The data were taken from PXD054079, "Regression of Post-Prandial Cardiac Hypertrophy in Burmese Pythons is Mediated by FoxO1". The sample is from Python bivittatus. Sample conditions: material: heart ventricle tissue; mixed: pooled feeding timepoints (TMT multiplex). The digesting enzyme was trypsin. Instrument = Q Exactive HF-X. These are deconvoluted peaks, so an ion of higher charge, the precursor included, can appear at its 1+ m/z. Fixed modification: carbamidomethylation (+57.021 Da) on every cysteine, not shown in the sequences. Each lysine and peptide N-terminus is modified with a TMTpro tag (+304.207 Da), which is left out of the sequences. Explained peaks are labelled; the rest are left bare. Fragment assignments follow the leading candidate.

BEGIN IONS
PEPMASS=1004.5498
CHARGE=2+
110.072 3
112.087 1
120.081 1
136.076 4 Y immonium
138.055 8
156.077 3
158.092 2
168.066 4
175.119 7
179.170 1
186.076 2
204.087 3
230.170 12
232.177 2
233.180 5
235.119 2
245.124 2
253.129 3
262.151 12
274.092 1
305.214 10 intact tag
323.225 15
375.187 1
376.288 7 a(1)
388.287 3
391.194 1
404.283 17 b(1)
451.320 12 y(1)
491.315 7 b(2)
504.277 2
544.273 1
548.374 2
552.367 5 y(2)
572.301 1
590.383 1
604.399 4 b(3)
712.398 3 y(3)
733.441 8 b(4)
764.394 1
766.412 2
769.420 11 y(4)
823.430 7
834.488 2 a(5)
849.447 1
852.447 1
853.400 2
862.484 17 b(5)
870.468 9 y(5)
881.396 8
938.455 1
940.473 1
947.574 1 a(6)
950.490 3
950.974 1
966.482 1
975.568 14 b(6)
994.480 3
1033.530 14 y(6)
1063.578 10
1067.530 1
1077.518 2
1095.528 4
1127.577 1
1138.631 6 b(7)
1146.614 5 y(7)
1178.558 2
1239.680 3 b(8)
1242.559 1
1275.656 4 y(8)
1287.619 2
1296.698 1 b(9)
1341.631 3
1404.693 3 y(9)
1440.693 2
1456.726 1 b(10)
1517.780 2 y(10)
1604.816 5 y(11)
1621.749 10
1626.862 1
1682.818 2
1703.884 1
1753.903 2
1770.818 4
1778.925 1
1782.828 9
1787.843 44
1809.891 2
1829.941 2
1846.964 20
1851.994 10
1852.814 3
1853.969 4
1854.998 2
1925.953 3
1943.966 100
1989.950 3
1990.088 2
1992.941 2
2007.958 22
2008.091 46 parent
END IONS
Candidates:
1. VSLEEIYTGCTK | firm, 99%
Formula: C76[13C]14H148N16[15N]4O28S
Calculated mass: 2007.0844 Da
Share of listed intensity explained: 35%
Backbone bonds with an ion: 11 of 11
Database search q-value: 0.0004
Organism: Python bivittatus